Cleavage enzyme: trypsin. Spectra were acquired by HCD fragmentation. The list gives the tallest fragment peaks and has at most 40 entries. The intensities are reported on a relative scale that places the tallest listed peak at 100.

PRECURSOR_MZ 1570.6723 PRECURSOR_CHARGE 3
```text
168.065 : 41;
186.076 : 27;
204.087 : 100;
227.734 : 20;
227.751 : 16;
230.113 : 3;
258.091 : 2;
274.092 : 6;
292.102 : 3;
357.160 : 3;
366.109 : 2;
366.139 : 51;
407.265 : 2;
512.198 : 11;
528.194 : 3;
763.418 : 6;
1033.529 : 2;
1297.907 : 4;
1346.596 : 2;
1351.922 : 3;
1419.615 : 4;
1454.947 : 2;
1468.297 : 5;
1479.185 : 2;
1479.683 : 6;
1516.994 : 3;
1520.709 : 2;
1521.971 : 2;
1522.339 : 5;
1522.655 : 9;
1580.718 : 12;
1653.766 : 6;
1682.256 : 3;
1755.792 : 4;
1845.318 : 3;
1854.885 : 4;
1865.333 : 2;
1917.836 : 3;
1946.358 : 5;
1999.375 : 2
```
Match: no peptide assigned
Precursor neutral mass: 4708.995 Da